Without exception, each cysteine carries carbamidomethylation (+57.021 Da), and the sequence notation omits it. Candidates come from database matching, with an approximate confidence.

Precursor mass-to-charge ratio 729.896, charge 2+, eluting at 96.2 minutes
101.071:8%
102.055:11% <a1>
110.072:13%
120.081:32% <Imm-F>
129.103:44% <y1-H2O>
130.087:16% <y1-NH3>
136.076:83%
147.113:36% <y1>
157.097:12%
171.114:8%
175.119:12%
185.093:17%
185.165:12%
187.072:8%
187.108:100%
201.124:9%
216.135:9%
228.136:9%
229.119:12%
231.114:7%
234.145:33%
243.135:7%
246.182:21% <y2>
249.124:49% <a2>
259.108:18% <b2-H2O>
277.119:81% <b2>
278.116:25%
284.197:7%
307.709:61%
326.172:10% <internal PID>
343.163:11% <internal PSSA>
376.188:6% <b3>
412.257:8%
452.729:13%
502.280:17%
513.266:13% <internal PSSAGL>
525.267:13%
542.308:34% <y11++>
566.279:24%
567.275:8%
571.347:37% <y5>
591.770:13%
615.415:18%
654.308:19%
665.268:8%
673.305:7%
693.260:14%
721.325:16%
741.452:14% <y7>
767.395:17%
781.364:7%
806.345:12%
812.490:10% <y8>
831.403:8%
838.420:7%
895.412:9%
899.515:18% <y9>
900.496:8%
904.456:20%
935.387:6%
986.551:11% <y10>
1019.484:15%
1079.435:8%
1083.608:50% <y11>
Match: EFVPSSAGLPIDVK - 0.99
Mods: none; Formula: C67H107N15O21; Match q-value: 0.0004; Residues whose order the peaks leave open: E1-F2, G8-L9, P10-D12

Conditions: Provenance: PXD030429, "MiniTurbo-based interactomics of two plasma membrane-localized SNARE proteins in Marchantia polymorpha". The sample was prepared from Marchantia polymorpha. Peptides were generated by digestion with trypsin. Instrument used: Q Exactive. Fragmentation used: HCD.